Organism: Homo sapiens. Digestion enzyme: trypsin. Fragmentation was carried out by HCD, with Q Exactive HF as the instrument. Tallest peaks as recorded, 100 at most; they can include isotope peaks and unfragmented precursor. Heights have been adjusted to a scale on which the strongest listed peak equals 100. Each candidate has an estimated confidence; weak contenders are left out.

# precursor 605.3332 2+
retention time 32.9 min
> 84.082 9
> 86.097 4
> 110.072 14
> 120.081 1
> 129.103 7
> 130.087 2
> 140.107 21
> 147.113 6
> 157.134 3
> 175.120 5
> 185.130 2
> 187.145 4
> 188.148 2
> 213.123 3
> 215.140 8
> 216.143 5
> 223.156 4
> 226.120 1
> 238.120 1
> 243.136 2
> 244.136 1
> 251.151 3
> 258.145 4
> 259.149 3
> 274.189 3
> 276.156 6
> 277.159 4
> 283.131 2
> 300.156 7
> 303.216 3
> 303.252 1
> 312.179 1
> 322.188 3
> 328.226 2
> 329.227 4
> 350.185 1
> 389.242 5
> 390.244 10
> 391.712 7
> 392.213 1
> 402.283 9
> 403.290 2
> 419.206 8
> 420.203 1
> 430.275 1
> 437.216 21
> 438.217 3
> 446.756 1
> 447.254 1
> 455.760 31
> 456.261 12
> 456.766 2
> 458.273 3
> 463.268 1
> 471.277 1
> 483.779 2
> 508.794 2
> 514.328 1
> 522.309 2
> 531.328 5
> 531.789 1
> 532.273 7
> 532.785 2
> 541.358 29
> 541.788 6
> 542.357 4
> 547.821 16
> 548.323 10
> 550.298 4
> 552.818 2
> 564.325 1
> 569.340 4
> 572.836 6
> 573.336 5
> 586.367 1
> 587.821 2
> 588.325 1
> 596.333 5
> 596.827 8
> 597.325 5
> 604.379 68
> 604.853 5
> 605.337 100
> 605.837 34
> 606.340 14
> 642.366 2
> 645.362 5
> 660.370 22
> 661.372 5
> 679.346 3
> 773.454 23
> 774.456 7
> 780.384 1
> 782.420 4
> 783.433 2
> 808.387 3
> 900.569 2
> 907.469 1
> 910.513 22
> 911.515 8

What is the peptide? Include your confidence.
  DK[Propionyl]HIEEVRK	90%

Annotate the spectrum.
605.337 precursor^2+; 605.837 precursor^2+ 13C; 455.760 y7^2+; 773.454 y6; 660.370 y5; 910.513 y7; 437.216 b3; 547.821 y8^2+; 110.072 imm(H); 606.340 precursor^2+ 13C2; 456.261 y7^2+ 13C; 548.323 y8^2+ 13C; 402.283 y3; 84.082 imm(K-17); 419.206 b3-18; 215.140 internal IE-28; 911.515 y7 13C; 596.827 precursor-17^2+; 774.456 y6 13C; 300.156 b2; 129.103 y1-18; 147.113 y1; 661.372 y5 13C; 531.328 y4; 597.325 precursor-17^2+ 13C; 596.333 precursor-18^2+; 550.298 b4; 86.097 imm(L/I); 223.156 internal HI-28; 438.217 b3 13C; 251.151 internal HI; 322.188 internal K[Propionyl]H; 808.387 b6; 679.346 b5; 303.216 y2; 243.136 internal IE; 283.131 b2-17; 456.766 y7^2+ 13C2; 130.087 y1-17; 446.756 y7-18^2+; 447.254 y7-18^2+ 13C

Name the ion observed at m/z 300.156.
The signal at m/z 300.156 corresponds to b2, namely the first 2 residues (DK), charge 1+.

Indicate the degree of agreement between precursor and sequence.
The expected m/z is 605.3329, making the error +0.4 ppm.

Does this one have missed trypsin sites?
No cut occurred after R8, so the count is 1.